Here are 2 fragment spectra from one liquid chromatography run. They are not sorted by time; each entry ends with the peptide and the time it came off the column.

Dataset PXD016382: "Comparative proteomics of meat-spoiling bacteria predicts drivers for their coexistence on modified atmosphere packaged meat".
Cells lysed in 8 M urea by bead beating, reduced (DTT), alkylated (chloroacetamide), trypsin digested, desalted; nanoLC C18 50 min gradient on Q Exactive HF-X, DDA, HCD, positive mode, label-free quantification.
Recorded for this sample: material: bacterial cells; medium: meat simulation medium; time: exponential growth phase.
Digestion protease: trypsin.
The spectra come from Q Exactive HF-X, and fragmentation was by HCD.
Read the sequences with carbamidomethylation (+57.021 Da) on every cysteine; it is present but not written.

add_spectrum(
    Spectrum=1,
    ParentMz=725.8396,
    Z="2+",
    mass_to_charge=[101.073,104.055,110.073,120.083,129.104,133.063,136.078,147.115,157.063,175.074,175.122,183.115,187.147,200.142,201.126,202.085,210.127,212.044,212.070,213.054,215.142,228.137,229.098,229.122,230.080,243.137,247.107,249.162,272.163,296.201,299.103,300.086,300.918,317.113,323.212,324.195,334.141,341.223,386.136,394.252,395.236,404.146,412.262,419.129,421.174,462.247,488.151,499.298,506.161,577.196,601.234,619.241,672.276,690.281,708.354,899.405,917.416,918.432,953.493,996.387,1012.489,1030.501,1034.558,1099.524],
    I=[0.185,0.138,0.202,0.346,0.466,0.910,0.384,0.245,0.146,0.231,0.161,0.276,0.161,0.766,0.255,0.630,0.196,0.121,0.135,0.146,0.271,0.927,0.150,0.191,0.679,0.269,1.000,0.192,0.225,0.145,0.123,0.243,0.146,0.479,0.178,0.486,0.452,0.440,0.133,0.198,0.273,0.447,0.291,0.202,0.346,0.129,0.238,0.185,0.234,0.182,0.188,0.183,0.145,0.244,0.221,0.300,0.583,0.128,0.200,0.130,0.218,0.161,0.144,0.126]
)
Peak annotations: 133.063 -> y(1) +N, 247.107 -> y(2) +N, 334.141 -> y(3) +S, 421.174 -> y(4) +S, 228.137 -> b(2) +QV, 341.223 -> b(3) +I, 412.262 -> b(4) +A, 499.298 -> b(5) +S, 917.416 -> b(9), 1030.501 -> b(10) +L, 229.098 -> y(2)-H2O, 230.080 -> y(2)-NH3, 317.113 -> y(3)-NH3, 404.146 -> y(4)-NH3, 210.127 -> b(2)-H2O, 323.212 -> b(3)-H2O, 324.195 -> b(3)-NH3, 394.252 -> b(4)-H2O, 395.236 -> b(4)-NH3, 899.405 -> b(9)-H2O, 1012.489 -> b(10)-H2O, 1099.524 -> b(11)-H2O, 101.073 -> a(1), 200.142 -> a(2), 157.063 -> internal SS-H2O, 175.074 -> internal SS, 183.115 -> internal LS-H2O, 201.126 -> internal LS, 202.085 -> internal SN, 229.122 -> internal DL, 272.163 -> internal IAS, 419.129 -> internal N[+0.9840]GMD, 104.055 -> imm M
Top candidate: QVIASN[+0.9840]GMDLSSNN (confidence 95%)
RT (min): 42.9

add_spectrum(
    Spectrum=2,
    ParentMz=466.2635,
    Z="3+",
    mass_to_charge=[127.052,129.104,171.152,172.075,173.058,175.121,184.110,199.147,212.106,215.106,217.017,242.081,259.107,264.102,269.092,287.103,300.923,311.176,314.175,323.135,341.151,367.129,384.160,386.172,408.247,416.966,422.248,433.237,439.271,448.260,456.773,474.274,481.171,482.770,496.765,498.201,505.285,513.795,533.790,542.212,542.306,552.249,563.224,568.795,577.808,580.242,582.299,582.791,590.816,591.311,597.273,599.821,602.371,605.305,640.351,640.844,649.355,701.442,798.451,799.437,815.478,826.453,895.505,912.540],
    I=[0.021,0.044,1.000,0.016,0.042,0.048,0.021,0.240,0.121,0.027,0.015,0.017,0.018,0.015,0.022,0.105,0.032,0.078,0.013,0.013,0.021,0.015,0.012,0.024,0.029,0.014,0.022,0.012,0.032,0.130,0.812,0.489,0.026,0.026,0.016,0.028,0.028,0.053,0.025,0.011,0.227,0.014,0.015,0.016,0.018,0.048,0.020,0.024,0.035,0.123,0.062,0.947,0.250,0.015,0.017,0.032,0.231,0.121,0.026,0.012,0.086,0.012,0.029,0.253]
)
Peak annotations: 175.121 -> y(1) +R, 474.274 -> y(4) +PTT, 602.371 -> y(5) +K, 701.442 -> y(6) +V, 815.478 -> y(7) +N, 408.247 -> y(7)++, 912.540 -> y(8) +P, 456.773 -> y(8)++, 513.795 -> y(9)++ +N, 542.306 -> y(10)++ +G, 599.821 -> y(11)++ +N[+0.9840], 649.355 -> y(12)++ +V, 433.237 -> y(12)+++, 199.147 -> b(2) +VV, 314.175 -> b(3) +N[+0.9840], 582.299 -> b(6) +GNP, 798.451 -> y(7)-NH3, 895.505 -> y(8)-NH3, 448.260 -> y(8)-NH3++, 505.285 -> y(9)-NH3++, 533.790 -> y(10)-NH3++, 590.816 -> y(11)-H2O++, 591.311 -> y(11)-NH3++, 640.351 -> y(12)-H2O++, 640.844 -> y(12)-NH3++, 171.152 -> a(2), 172.075 -> internal GN, 173.058 -> internal N[+0.9840]G, 184.110 -> internal NP-CO, 212.106 -> internal NP, 215.106 -> internal VN[+0.9840], 287.103 -> internal N[+0.9840]GN, 311.176 -> internal PNV, 384.160 -> internal N[+0.9840]GNP, 386.172 -> internal VN[+0.9840]GN, 439.271 -> internal PNVK
Top candidate: VVN[+0.9840]GNPNVKPTTR (confidence 99%)
RT (min): 25.5